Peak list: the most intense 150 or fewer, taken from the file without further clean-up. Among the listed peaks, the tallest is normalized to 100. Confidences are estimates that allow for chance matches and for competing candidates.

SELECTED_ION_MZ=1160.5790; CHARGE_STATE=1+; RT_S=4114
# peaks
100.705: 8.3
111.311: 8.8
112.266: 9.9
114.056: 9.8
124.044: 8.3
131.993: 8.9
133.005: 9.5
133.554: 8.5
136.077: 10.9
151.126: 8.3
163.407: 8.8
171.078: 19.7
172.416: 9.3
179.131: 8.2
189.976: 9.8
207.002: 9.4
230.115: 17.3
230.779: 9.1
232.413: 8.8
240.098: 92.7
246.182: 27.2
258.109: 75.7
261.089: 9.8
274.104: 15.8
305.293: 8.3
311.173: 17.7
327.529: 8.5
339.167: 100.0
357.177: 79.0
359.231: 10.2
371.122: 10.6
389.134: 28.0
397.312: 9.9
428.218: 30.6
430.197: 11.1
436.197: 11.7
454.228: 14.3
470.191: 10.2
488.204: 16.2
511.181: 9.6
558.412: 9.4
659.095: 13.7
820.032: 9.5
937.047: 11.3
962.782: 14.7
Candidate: (ac)-AGSVADSDAVVK, probability 99%
PTMs: acetylation on the N-terminus
Formula: C48H81N13O20
Monoisotopic mass: 1159.5721 Da
Backbone bonds with an ion: 6 of 11
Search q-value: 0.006
Precursor neutral mass: 1159.572 Da
Order not fixed by the main ion series: D6-V10, V11-K12
Peak annotations:
- b4, 357.18
- b3, 258.11
- b5, 428.22
- int. ADSD, 389.13
- y2, 246.18
- b2, 171.08
- a3, 230.12
- int. ADS, 274.10
- b1, 114.06

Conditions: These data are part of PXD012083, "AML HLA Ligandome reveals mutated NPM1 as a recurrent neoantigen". Species: Homo sapiens. Sample details: material: peripheral blood mononuclear cells; clinical group: acute myeloid leukemia; extract: HLA-bound peptides (immunoprecipitation). Which protease was used? None; the peptides were measured undigested. For these spectra the fragmentation method was HCD.